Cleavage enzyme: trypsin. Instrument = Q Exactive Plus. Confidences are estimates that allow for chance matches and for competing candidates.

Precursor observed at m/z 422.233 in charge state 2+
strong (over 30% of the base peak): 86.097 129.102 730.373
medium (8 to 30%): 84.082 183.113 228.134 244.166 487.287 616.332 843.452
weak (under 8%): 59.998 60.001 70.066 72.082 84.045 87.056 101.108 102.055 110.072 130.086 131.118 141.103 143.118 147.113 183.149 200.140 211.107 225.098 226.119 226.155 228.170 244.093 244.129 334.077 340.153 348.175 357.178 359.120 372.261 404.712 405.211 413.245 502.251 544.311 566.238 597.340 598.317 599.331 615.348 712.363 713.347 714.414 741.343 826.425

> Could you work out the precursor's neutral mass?
That works out to 842.451 Da: (m/z − 1.00728) × 2.

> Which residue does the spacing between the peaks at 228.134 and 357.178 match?
Delta = 129.044; match: glutamate (E) (residue mass 129.043).

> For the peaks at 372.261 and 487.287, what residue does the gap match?
The residue mass of aspartate (D) is 115.027, which matches the gap of 115.026.

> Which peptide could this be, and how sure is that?
LNEDKPK
ID confidence: 0.99

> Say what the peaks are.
{"70.066": "imm(P)", "84.045": "imm(E-H2O)", "84.082": "imm(K-NH3)", "86.097": "imm(L/I)", "87.056": "imm(N)", "101.108": "imm(K)", "102.055": "imm(E)", "129.102": "y1-H2O", "130.086": "y1-NH3", "147.113": "y1", "200.140": "a2", "211.107": "b2-NH3", "226.155": "y2-H2O", "228.134": "b2", "244.093": "int. NE", "244.129": "int. DK", "244.166": "y2", "340.153": "b3-NH3", "357.178": "b3", "359.120": "int. NED", "372.261": "y3", "487.287": "y4", "598.317": "y5-H2O", "616.332": "y5", "712.363": "y6-H2O", "713.347": "y6-NH3", "730.373": "y6", "843.452": "precursor"}

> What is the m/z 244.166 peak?
The ion at m/z 244.166 is y2, corresponding to the last 2 residues (PK), charge 1+.

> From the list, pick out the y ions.
y1, y2, y3, y4, y5 and y6.

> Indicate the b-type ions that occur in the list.
b2 and b3.

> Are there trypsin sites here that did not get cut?
Zero.